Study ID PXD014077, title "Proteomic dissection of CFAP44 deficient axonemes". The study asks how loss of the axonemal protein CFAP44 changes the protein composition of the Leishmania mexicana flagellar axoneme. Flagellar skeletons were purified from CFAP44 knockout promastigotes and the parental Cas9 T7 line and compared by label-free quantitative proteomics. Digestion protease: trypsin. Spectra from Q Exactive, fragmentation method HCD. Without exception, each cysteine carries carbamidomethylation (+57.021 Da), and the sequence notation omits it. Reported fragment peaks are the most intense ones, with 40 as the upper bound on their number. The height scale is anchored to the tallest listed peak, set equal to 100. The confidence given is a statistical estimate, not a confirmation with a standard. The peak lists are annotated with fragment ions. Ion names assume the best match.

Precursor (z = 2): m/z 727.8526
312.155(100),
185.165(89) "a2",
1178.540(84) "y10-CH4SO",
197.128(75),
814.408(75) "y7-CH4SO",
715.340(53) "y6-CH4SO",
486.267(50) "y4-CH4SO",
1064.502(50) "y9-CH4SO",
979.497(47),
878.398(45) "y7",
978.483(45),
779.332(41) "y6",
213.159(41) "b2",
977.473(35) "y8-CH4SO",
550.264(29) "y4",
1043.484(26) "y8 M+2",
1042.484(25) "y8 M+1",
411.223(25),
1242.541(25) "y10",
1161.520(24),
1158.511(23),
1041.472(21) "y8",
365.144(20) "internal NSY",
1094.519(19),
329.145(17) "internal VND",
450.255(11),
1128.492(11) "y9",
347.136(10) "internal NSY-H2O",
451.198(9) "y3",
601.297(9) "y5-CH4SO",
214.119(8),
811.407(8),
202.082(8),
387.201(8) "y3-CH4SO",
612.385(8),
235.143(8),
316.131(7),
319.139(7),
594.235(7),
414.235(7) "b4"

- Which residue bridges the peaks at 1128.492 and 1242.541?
  Subtraction gives 114.049, which matches the residue mass of asparagine (N) (114.043).

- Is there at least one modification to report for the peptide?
  Yes, list oxidation on M10.

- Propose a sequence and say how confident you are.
  IVNSYVNDVM[Oxidation]ER [0.99]

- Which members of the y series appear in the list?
  y3, y4, y6, y7, y8, y9 and y10.

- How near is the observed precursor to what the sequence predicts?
  The mass error is +2.4 ppm, as the calculated m/z is 727.8508.

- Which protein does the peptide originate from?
  Histone H2B (LMXM_09_1340, E9AMY6), residues 45 to 56 (shared; other genes: 2).

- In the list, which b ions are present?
  b2 and b4.